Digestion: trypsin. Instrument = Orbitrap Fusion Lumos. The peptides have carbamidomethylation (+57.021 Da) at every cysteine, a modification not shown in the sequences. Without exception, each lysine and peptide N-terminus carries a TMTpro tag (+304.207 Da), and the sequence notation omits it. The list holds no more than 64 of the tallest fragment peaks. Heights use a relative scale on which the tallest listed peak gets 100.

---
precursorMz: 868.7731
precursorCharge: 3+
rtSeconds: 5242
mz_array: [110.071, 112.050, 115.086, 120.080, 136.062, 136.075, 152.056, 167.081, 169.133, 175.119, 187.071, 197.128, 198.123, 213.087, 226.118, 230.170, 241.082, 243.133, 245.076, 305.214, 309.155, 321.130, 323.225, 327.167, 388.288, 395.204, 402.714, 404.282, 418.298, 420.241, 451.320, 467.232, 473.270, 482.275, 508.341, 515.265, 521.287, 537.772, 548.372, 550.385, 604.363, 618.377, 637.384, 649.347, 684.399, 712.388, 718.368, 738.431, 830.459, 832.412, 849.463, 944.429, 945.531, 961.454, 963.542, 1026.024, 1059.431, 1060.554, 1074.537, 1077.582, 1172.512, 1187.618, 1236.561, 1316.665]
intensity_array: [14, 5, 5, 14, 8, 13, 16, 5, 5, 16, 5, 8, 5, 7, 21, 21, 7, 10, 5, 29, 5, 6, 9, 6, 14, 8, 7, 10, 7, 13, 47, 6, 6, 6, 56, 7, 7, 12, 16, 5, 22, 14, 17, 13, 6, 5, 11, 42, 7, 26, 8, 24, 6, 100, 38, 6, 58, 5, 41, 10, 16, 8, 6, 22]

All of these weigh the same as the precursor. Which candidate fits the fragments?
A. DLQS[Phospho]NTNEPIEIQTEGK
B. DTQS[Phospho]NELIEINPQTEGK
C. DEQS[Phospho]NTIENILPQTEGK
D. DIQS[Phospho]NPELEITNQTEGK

B, namely DTQS[Phospho]NELIEINPQTEGK. Count the b and y ions that match: 5 for A, 12 for B, 9 for C and 5 for D.

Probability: 99%
Fragment assignments: b6-H3PO4 961.454 | b6 1059.431 | y2 508.341 | y1 451.320 | y4 738.431 | b7-H3PO4 1074.537 | y6 963.542 | intact tag 305.214 | b5-H3PO4 832.412 | b9-H3PO4 1316.665 | int PQ 226.118 | y3 637.384 | b7 1172.512 | b3 649.347 | b1 420.241 | b4-H3PO4 718.368 | y7 1077.582 | int EL 243.133 | b8-H3PO4 1187.618 | y5-NH3 849.463 | b2 521.287 | y6-H2O 945.531 | y6-H2O 2+ 473.270 | y6 2+ 482.275 | int PQT 327.167 | int EG 187.071 | int PQ-CO 198.123 | int PQT-H2O 309.155 | y7-NH3 1060.554